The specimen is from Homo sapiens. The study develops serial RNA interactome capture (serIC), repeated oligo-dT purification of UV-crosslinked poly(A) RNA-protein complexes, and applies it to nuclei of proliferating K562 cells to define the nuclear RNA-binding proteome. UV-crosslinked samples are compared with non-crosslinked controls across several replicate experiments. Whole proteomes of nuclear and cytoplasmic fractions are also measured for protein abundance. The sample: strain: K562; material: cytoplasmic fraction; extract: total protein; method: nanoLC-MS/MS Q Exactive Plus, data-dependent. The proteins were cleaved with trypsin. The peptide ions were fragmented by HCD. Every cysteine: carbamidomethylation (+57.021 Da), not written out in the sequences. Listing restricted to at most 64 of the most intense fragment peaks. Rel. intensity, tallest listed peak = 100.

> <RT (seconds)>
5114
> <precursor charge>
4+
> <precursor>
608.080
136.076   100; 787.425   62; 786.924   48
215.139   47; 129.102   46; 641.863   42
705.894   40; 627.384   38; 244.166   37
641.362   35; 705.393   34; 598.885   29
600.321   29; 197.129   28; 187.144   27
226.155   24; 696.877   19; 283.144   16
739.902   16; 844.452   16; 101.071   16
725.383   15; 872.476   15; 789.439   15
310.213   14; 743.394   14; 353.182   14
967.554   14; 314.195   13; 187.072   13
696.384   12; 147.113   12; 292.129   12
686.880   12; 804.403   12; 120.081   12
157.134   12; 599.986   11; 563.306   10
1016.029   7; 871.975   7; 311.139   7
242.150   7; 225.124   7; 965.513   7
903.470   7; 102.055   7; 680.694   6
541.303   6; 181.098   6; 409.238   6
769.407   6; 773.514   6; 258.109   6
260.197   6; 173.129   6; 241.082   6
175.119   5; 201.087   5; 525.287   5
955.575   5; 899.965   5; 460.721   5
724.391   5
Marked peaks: imm. E at 102.055 | y1-H2O at 129.102 | imm. Y at 136.076 | y1 at 147.113 | internal-GE at 187.072 | a2 at 187.144 | b2-H2O at 197.129 | b2 at 215.139 | y2-H2O at 226.155 | y2 at 244.166 | b3-H2O at 310.213 | y6^2 at 314.195 | y14^3 at 525.287 | y10^2 at 541.303 | y6 at 627.384 | y12^2 at 641.362 | y12^2+i at 641.863 | y13-H2O^2 at 696.877 | y13^2 at 705.894 | y7-H2O at 724.391 | b8-H2O at 725.383 | b8 at 743.394 | y14^2 at 787.425 | b16^2 at 844.452 | y16^2 at 872.476 | y18^2 at 965.513 | y9 at 967.554 | y19^2 at 1016.029
Call: ITLATGEGLYQ(+0.98)SINPKDPSAKPK
ID confidence: 55%
Could also be: ITLATGEGLYQSINPKDPSAKPK at M+1 (40%)
From protein: Rieske domain-containing protein (RFESD, Q8TAC1); Species: Homo sapiens; Precursor neutral mass: 2428.291 Da